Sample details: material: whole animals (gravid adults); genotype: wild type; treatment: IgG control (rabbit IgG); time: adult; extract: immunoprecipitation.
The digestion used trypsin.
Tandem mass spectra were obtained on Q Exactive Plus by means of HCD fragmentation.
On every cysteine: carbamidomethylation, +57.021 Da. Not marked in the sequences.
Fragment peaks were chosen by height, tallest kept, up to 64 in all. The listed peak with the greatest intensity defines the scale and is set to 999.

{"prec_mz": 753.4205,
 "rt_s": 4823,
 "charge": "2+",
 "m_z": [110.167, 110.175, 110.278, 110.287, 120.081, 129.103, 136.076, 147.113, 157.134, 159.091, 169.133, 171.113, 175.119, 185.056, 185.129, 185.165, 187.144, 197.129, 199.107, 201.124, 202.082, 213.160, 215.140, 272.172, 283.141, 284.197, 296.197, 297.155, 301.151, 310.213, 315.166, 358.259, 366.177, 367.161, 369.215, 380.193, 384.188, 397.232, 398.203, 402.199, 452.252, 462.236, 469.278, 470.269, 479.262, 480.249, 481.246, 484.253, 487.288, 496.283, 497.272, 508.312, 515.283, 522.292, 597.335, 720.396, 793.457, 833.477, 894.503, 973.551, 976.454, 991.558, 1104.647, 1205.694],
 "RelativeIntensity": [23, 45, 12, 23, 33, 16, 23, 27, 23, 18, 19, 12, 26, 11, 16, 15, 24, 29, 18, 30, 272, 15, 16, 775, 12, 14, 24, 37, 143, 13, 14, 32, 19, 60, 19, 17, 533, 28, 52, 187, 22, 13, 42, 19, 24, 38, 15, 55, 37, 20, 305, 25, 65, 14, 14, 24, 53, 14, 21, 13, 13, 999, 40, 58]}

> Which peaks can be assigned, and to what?
175.119,y(1) +R
272.172,y(2) +P
484.253,y(4) +PD
597.335,y(5) +I
793.457,y(7) +PV
397.232,y(7)²⁺
894.503,y(8) +T
991.558,y(9) +P
496.283,y(9)²⁺
1104.647,y(10) +I
1205.694,y(11) +T
202.082,b(2) +SN
301.151,b(3) +V
402.199,b(4) +T
515.283,b(5) +I
973.551,y(9)-H2O
185.056,b(2)-NH3
283.141,b(3)-H2O
384.188,b(4)-H2O
497.272,b(5)-H2O
487.288,a(5)
169.133,PV-CO internal
171.113,PT-CO internal
185.165,VI-CO internal
187.144,TI-CO internal
197.129,PV internal
199.107,PT internal
201.124,VT internal
213.160,VI internal
215.140,TI internal
297.155,NVT-H2O internal
310.213,PVI internal
315.166,NVT internal
508.312,PTPVI internal
522.292,PVIPD internal

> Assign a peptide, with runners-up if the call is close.
SNVTIPTPVIPDPR 99%